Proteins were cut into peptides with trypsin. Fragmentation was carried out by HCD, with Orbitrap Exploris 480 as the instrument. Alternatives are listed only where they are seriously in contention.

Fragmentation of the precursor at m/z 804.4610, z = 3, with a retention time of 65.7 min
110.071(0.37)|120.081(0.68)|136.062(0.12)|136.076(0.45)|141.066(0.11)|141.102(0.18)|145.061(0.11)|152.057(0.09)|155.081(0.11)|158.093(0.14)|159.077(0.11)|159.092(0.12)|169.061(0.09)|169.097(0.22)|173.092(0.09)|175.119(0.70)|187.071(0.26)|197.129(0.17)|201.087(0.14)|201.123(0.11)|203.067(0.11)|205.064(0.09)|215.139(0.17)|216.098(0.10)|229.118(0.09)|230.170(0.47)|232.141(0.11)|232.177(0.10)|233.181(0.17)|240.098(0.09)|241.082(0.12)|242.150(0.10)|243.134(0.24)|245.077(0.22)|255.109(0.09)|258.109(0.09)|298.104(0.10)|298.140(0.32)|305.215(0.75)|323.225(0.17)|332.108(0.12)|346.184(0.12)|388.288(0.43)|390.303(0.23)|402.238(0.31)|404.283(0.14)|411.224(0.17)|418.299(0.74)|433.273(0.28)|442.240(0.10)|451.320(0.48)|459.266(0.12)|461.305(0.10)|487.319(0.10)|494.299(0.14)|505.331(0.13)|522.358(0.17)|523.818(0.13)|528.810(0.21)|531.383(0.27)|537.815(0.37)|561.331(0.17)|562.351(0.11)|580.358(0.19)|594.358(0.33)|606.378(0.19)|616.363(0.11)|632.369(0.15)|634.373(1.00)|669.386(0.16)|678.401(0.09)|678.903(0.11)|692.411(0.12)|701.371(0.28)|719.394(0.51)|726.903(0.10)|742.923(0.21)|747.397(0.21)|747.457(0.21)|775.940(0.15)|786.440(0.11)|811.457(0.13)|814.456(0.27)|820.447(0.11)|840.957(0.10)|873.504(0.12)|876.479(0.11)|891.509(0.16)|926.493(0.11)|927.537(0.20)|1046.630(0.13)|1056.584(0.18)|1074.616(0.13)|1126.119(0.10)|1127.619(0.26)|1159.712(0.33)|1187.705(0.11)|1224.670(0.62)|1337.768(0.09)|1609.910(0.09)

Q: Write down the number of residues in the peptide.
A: 19 amino acid residues.

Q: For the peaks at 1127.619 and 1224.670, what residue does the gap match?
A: The step is 97.051; proline (P) has residue mass 97.053 and matches it.

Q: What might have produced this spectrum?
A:
- [TMTpro]-VRQDLASLPAELINQIGNR, 0.99

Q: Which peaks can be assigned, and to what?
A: 634.373 = b9-NH3++, 305.215 = tag ion, 175.119 = y1, 1224.670 = y11, 537.815 = b7++, 1159.712 = a8, 594.358 = b8++, 298.140 = internal-PAE, 402.238 = b4++, 701.371 = y6, 814.456 = y7, 1127.619 = y10, 528.810 = b7-H2O++, 742.923 = b11++, 927.537 = y8, 1056.584 = y9, 411.224 = internal-LPAE, 669.386 = y12++, 158.093 = y1-NH3, 494.299 = b6++, 404.283 = b1, 1074.616 = b7, 1046.630 = a7, 346.184 = y3, 459.266 = y4, 786.440 = b4-NH3, 1187.705 = b8, 678.903 = b10++ isotope, 926.493 = y17++, 442.240 = y4-NH3, 678.401 = b10++

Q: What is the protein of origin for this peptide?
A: Nucleus accumbens-associated protein 1 (NACC1, Q96RE7), residues 336 to 354.

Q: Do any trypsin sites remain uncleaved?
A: 1 in total, after R2.